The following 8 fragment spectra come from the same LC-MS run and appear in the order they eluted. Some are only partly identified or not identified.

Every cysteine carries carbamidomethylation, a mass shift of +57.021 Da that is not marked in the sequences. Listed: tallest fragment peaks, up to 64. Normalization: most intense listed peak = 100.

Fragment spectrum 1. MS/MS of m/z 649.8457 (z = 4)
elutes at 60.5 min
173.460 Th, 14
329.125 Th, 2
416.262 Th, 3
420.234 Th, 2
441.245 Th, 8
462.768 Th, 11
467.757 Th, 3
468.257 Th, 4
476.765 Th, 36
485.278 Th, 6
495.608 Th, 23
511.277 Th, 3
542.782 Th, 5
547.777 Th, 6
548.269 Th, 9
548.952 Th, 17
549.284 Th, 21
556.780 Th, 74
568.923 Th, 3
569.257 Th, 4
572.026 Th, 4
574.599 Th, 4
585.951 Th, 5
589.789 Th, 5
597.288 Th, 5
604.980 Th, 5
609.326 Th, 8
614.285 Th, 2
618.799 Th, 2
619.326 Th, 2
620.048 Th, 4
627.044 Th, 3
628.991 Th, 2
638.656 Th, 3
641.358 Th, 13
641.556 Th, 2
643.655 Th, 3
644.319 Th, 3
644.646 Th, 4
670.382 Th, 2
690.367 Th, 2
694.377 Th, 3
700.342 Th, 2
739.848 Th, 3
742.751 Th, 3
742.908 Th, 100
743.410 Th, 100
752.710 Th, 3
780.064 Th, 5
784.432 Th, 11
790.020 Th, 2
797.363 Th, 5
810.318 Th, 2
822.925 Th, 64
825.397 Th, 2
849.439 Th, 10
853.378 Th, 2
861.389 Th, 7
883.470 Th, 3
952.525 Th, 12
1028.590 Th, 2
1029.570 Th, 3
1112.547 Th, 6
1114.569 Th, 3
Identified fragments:
* 609.326 = y12++
* 694.377 = y14++
* 742.908 = y15++
* 495.608 = y15+++
* 822.925 = y16++
* 548.952 = y16+++
* 604.980 = y18+++
* 670.382 = b6
* 784.432 = b7
* 441.245 = b8++
* 952.525 = b9
* 476.765 = b9++
* 1112.547 = b10
* 556.780 = b10++
* 690.367 = b13++
* 849.439 = y17-H2O++
* 467.757 = b9-H2O++
* 468.257 = b9-NH3++
* 547.777 = b10-H2O++
* 548.269 = b10-NH3++
* 329.125 = PAC internal
* 549.284 = y16+++ iso1
* 743.410 = y15++ iso1
Shortlist:
- LTVRAENPACPAVPSSAVTVSGERK: probable
Backbone bonds with an ion: 7 of 24; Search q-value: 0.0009

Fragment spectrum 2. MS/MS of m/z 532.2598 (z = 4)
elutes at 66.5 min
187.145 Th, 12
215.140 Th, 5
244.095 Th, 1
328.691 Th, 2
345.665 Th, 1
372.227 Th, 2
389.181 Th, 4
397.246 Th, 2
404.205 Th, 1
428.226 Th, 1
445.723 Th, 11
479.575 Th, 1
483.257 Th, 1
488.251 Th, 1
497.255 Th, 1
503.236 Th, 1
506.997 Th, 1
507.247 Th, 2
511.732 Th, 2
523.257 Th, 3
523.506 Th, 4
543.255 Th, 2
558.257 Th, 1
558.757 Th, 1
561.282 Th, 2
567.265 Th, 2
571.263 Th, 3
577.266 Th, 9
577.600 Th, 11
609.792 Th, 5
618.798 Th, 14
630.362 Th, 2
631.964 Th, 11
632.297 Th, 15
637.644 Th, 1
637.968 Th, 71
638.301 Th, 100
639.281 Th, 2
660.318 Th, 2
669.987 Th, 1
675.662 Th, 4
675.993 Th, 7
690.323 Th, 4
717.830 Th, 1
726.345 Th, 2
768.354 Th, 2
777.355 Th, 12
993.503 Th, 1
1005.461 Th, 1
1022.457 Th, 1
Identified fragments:
* 1005.461 = y9
* 503.236 = y9++
* 567.265 = y10++
* 389.181 = b4
* 993.503 = b9
* 497.255 = b9++
* 561.282 = b10++
* 558.257 = y10-H2O++
* 558.757 = y10-NH3++
* 488.251 = b9-H2O++
* 660.318 = b12-H2O++
Shortlist:
- LMGSKEALYQESSSGTFYK: possible

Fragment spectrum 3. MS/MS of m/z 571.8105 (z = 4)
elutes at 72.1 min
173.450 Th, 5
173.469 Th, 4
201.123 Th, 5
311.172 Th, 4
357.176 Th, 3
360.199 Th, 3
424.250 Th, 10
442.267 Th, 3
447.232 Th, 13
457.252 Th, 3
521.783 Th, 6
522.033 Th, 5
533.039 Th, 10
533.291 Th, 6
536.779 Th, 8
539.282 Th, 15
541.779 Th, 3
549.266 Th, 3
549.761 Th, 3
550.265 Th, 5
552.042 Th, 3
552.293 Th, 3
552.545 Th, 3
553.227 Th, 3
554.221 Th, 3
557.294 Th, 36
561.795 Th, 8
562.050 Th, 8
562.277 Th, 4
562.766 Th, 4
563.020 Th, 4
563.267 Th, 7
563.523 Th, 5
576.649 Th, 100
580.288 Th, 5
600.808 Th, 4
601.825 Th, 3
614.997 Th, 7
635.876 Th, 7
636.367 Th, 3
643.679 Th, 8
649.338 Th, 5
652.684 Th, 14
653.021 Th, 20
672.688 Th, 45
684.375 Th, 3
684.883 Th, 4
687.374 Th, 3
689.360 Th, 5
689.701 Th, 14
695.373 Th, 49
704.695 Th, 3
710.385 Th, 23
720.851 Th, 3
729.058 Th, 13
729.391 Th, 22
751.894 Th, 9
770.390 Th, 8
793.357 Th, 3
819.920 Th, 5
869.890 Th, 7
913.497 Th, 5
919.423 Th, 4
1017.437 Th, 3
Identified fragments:
* 687.374 = y12++
* 751.894 = y13++
* 576.649 = y15+++
* 614.997 = y16+++
* 652.684 = y17+++
* 695.373 = y18+++
* 521.783 = y18++++
* 729.058 = y19+++
* 201.123 = b2
* 442.267 = b4
* 557.294 = b5
* 311.172 = b3-H2O
* 539.282 = b5-H2O
* 357.176 = QLD internal
* 522.033 = y18++++ iso1
* 653.021 = y17+++ iso1
* 729.391 = y19+++ iso1
Shortlist:
- VTQLDPKEEEVSLQGINTRK: probable
Backbone bonds with an ion: 7 of 19; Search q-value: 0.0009

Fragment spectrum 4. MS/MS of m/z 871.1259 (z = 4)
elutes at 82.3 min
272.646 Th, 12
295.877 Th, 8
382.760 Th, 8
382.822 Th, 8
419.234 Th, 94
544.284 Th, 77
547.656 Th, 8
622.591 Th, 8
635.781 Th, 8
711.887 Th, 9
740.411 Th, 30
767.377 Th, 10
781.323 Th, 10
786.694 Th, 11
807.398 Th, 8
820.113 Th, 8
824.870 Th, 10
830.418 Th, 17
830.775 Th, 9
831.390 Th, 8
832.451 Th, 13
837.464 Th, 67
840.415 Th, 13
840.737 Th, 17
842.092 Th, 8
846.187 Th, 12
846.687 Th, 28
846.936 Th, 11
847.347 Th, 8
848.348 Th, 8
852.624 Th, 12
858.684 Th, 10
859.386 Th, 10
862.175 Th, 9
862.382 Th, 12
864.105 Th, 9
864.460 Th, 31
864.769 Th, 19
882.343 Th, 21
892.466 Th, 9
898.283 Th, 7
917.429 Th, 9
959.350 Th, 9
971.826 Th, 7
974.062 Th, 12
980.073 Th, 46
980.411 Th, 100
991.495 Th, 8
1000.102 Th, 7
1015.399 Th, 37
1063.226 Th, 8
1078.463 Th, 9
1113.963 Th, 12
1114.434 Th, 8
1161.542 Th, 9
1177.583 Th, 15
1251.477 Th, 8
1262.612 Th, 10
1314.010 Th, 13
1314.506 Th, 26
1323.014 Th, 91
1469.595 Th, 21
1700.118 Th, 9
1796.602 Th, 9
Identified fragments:
* 544.284 = y5
* 272.646 = y5++
* 740.411 = y7
* 837.464 = y8
* 419.234 = y8++
* 1015.399 = b16++
* 1323.014 = b22++
* 882.343 = b22+++
* 1469.595 = b25++
* 980.073 = b25+++
* 1314.010 = b22-H2O++
* 1314.506 = b22-NH3++
* 980.411 = b25+++ iso1
Shortlist:
- TCQENRDWDGHEPMCIPVDCGSPPVPTNGR: possible

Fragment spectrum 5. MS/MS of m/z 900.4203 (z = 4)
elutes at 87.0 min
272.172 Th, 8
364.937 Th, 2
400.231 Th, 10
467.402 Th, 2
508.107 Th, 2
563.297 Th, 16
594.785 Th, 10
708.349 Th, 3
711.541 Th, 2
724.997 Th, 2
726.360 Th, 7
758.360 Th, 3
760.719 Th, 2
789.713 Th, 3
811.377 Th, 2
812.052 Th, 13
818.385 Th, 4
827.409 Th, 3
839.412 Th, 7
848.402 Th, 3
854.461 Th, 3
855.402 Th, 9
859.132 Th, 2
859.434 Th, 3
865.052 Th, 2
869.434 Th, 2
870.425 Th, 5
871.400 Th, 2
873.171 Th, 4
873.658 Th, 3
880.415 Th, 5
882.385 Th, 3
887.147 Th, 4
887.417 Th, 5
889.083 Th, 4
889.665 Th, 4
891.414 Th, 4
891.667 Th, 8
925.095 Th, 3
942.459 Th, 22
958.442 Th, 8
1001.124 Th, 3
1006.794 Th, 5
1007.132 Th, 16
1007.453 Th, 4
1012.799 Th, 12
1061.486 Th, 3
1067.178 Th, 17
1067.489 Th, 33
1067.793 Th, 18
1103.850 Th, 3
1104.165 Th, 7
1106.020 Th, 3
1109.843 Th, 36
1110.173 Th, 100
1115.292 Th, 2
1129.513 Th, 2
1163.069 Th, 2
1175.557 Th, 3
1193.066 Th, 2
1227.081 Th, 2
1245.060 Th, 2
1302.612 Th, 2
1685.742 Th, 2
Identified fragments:
* 272.172 = y2
* 400.231 = y3
* 563.297 = y4
* 726.360 = y5
* 827.409 = y6
* 594.785 = b11++
* 758.360 = b14++
* 942.459 = b18++
* 708.349 = b21+++
* 958.442 = b28+++
* 1012.799 = b29+++
* 1109.843 = b31+++
* 848.402 = b16-H2O++
* 1227.081 = b25-H2O++
* 1110.173 = b31+++ iso1
Shortlist:
- ERDTDRAASSVPETPTAVPAASSSSWDTYYQPR: probable
Backbone bonds with an ion: 9 of 32; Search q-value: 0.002

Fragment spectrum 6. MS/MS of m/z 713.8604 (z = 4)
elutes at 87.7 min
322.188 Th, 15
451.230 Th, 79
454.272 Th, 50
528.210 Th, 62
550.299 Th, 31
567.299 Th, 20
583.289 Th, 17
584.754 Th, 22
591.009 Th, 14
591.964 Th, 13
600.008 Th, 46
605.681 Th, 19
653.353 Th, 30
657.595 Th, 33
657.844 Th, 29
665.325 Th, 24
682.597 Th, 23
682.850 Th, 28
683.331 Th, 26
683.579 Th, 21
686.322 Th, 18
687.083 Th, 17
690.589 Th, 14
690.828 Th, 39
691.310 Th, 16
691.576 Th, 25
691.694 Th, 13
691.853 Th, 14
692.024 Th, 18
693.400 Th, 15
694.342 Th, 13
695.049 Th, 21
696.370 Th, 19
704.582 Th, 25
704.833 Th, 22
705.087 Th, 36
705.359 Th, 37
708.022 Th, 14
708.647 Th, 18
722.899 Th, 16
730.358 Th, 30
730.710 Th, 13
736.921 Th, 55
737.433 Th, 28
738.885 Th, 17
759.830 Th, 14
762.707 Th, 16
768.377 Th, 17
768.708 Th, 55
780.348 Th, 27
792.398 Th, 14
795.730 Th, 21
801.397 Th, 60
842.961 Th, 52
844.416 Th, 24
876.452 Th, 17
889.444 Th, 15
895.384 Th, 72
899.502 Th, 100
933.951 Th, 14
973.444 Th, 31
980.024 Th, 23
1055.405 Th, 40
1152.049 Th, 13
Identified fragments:
* 322.188 = y2
* 451.230 = y3
* 550.299 = y4
* 665.325 = y5
* 780.348 = y6
* 895.384 = y7
* 1055.405 = y8
* 528.210 = y8++
* 584.754 = y9++
* 973.444 = y16++
* 454.272 = b8++
* 693.400 = b12++
* 736.921 = b13++
* 842.961 = b15++
* 899.502 = b16++
* 600.008 = b16+++
* 653.353 = b17+++
* 691.694 = b18+++
* 1152.049 = b20++
* 768.377 = b20+++
* 801.397 = b21+++
* 844.416 = b22+++
* 692.024 = b18+++ iso1
Shortlist:
- VARPQILEPRPQSPDLCDDDVEFR: probable
Backbone bonds with an ion: 11 of 23; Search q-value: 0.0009

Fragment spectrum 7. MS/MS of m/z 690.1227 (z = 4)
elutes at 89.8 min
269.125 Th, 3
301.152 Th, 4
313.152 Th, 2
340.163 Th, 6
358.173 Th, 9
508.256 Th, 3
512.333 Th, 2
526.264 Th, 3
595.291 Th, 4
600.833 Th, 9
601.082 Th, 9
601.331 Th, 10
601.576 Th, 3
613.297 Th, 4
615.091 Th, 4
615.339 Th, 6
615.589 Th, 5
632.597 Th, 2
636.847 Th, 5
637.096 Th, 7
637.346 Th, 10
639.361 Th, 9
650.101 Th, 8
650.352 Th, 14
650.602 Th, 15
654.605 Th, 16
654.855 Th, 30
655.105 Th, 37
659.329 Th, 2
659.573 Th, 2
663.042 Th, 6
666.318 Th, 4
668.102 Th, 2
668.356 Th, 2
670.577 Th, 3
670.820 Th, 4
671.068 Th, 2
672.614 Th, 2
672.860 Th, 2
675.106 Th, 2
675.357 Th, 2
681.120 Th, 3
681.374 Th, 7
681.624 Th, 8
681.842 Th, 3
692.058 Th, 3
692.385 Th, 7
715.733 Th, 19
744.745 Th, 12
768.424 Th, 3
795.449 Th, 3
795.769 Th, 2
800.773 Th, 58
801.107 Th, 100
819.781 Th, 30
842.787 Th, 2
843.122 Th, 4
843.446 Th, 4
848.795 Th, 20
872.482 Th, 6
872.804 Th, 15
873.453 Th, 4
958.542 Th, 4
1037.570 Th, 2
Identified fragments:
* 958.542 = y17++
* 639.361 = y17+++
* 663.042 = y18+++
* 1037.570 = y19++
* 692.058 = y19+++
* 715.733 = y20+++
* 744.745 = y21+++
* 768.424 = y22+++
* 800.773 = y23+++
* 819.781 = y24+++
* 848.795 = y25+++
* 636.847 = y25++++
* 654.605 = y26++++
* 301.152 = b4
* 358.173 = b5
* 526.264 = b7
* 613.297 = b8
* 637.346 = y5-NH3
* 340.163 = b5-H2O
* 508.256 = b7-H2O
* 595.291 = b8-H2O
* 666.318 = b9-H2O
* 313.152 = ASGP internal
* 637.096 = y25++++ iso1
* 654.855 = y26++++ iso1
* 655.105 = y26++++ iso2
* 801.107 = y23+++ iso1
Shortlist:
- AAASGPASASAPAAEILLTPAREERPPR: probable
Backbone bonds with an ion: 10 of 27; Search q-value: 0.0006

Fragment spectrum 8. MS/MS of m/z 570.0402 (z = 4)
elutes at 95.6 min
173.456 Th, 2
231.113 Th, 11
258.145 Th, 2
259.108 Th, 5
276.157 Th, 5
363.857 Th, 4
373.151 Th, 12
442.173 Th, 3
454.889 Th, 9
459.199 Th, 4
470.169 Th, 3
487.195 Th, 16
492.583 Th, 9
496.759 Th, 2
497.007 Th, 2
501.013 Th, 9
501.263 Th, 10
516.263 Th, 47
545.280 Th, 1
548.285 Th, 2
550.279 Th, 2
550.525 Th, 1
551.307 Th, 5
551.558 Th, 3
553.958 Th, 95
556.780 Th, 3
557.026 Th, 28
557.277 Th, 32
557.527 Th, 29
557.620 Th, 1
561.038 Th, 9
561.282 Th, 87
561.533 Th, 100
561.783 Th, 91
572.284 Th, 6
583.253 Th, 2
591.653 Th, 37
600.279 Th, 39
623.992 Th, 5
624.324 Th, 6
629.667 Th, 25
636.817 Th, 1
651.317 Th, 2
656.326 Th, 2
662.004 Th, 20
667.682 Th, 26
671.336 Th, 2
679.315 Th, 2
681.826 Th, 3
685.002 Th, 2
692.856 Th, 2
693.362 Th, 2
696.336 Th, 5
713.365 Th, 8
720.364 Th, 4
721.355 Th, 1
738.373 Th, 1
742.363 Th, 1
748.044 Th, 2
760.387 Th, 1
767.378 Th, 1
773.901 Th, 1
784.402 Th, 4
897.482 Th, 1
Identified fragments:
* 276.157 = y2
* 545.280 = y9++
* 363.857 = y9+++
* 681.826 = y12++
* 454.889 = y12+++
* 738.373 = y13++
* 492.583 = y13+++
* 516.263 = y14+++
* 553.958 = y15+++
* 591.653 = y16+++
* 629.667 = y17+++
* 667.682 = y18+++
* 501.013 = y18++++
* 258.145 = y2-H2O
* 259.108 = b2-H2O
* 373.151 = b3-H2O
* 487.195 = b4-H2O
* 600.279 = b5-H2O
* 713.365 = b6-H2O
* 784.402 = b7-H2O
* 897.482 = b8-H2O
* 501.263 = y18++++ iso1
Shortlist:
- EFNNLLALGTDRKLDDGEEK: probable
Backbone bonds with an ion: 9 of 19; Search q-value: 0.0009

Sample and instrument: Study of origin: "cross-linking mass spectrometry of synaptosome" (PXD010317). Source organism: Mus musculus. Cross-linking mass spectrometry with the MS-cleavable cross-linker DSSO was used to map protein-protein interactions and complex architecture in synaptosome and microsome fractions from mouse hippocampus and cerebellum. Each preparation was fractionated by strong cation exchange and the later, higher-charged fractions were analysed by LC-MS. Conditions of this sample: run type: fraction series; strain: C57BL/6; material: cerebellum; extract: synaptosome fraction; treatment: DSSO cross-linking; fraction: SCX fraction 17. Peptides were generated by digestion with trypsin. MS instrument: LTQ Orbitrap Elite | fragmentation: CID.